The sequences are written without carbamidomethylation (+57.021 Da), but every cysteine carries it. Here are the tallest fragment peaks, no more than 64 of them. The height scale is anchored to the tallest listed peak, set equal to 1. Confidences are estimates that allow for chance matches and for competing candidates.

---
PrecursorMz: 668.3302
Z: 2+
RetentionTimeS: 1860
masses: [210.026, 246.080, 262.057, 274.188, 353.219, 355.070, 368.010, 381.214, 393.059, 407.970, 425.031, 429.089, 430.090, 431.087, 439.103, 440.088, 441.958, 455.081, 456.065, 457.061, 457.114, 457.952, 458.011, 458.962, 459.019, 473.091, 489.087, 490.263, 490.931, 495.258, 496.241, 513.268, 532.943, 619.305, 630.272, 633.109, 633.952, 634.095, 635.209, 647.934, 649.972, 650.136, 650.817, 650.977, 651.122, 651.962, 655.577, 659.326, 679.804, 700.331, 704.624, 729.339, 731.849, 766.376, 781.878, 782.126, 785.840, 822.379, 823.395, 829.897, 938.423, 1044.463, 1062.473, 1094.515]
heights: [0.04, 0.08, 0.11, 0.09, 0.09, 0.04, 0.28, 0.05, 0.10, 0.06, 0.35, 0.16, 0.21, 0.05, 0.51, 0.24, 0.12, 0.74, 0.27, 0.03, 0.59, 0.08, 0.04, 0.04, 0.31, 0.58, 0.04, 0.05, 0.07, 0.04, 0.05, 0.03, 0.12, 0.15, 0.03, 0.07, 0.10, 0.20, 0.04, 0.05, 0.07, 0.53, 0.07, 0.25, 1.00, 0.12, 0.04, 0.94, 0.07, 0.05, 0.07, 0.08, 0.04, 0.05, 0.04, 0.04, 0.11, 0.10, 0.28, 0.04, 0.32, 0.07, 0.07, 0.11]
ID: QLGVDGFETDVR, 99%
Modifications: none
Formula: C57H90N16O21
Monoisotopic mass: 1334.6466 Da
Precursor error: -0.6 ppm
Matched intensity: 22%
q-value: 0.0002
Order not shown by the fragments: Q1-L2, G3-V4, T9-D10, V11-R12
Peak identities:
- p-18^2+, 659.33
- y8, 938.42
- y7, 823.40
- y5, 619.31
- y10, 1094.52
- y2, 274.19
- b10-18, 1044.46
- b10, 1062.47
- y4, 490.26
- b7-17, 700.33
- y6, 766.38
- b4-17, 381.21
- b5-17, 496.24
- b5-18, 495.26
- b5, 513.27

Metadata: The sample was obtained from Staphylococcus aureus. Conditions of this sample: strain: USA300 JE2; material: cells; medium: tryptic soy agar with 100 mM MgCl2; time: 24 h growth; extract: streptavidin enrichment of probe-labelled proteins. Digestion enzyme: trypsin. Recorded with CID fragmentation (instrument: LTQ Orbitrap).